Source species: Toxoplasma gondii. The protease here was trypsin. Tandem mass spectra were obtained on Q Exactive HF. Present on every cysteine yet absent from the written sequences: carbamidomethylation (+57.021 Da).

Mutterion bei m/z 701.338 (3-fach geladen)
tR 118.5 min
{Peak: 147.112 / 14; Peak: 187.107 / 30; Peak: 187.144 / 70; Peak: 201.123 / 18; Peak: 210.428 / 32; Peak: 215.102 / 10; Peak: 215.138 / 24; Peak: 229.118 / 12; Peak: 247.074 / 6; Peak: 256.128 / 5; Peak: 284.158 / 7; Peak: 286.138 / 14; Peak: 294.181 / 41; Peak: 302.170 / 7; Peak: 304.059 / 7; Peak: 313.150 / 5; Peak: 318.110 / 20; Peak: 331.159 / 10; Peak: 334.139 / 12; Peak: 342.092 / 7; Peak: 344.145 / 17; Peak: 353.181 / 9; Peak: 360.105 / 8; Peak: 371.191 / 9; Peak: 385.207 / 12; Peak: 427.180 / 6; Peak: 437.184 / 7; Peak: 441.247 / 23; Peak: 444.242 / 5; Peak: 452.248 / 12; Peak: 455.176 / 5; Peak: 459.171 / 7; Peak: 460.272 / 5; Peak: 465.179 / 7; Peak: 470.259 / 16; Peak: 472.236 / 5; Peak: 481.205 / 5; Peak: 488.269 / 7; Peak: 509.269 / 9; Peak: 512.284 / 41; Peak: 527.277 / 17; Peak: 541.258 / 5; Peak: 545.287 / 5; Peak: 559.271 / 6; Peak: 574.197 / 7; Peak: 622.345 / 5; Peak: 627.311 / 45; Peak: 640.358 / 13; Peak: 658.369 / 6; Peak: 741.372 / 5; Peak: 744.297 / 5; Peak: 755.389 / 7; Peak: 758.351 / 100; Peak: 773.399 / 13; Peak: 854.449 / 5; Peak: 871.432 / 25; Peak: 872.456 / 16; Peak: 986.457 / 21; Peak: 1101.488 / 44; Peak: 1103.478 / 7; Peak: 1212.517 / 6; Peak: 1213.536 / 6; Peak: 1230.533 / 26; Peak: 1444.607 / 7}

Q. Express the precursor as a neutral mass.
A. Result 2100.992 Da; calc: (m/z − 1.00728) × 3.

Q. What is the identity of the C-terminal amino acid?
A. Lysine (K).

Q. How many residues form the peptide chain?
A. Number of residues: 19.

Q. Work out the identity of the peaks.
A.
- y1, 147.112
- internal SV, 187.107
- a2, 187.144
- internal LS, 201.123
- internal DV, 215.102
- b2, 215.138
- internal ID, 229.118
- internal MD, 247.074
- b3-18, 284.158
- internal GID, 286.138
- y2, 294.181
- b3, 302.170
- internal MDA, 318.110
- internal SSVG, 331.159
- internal DAF, 334.139
- internal EDD-18, 342.092
- internal DVE, 344.145
- internal EDD, 360.105
- b4-18, 371.191
- internal VGID, 385.207
- y3, 441.247
- internal DVED, 459.171
- a5, 460.272
- internal MDAF, 465.179
- b5-18, 470.259
- internal DAFF, 481.205
- b5, 488.269
- y4, 512.284
- b6-18, 527.277
- b6, 545.287
- y5, 627.311
- b7-18, 640.358
- b7, 658.369
- b8-18, 755.389
- y6, 758.351
- b8, 773.399
- b9-18, 854.449
- y7, 871.432
- b9, 872.456
- y8, 986.457
- y9, 1101.488
- y10-18, 1212.517
- b12-18, 1213.536
- y10, 1230.533
- y12, 1444.607

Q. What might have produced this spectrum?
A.
* TLSSVGIDVEDDIMDAFFK 99%

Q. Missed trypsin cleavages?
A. The peptide contains none.